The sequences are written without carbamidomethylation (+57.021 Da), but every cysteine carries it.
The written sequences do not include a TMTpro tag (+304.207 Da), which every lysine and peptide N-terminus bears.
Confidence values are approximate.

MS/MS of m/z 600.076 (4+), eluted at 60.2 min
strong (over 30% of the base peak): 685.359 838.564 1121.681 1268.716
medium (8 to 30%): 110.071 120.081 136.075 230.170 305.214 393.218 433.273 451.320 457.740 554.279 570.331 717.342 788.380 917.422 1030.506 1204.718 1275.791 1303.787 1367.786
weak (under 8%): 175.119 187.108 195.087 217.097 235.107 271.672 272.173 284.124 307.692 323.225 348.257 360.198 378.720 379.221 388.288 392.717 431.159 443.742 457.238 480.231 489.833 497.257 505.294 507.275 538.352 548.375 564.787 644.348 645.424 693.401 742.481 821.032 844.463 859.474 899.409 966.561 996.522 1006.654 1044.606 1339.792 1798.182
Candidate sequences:
1. TKPADM[Oxidation]VIEAYGHGQR (prob. 0.99)
Molecular formula: C92[13C]14H171N25[15N]4O31S; Monoisotopic mass: 2396.2768 Da; Matched intensity: 52%; Backbone bonds with an ion: 13 of 15; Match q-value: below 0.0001; From protein: Pyridoxal phosphate homeostasis protein (Plpbp, Q9Z2Y8); Protein's organism: Mus musculus; Order not fixed by the main ion series: P3-A4, G14-Q15
Fragment assignments: imm H at 110.071, imm Y at 136.075, y1 at 175.119, internal GH at 195.087, internal AY at 235.107, internal PAD at 284.124, cleaved tag at 305.214, y3 at 360.198, internal PADM[Oxidation] at 431.159, y4-NH3 at 480.231, y4 at 497.257, y5 at 554.279, y6 at 717.342, y7 at 788.380, b2 at 838.564, y8-H2O at 899.409, y8 at 917.422, y15^2+ at 996.522, b4 at 1006.654, y9 at 1030.506, b5 at 1121.681, b6-CH4SO at 1204.718, b6 at 1268.716, b7-CH4SO at 1303.787, a7 at 1339.792, b7 at 1367.786

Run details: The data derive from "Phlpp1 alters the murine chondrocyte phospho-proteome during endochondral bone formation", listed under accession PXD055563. The specimen is from Mus musculus. Sample details: material: chondrocytes; extract: total protein (unenriched); fraction: 06. Proteolysis: trypsin. Which instrument? Orbitrap Fusion Lumos.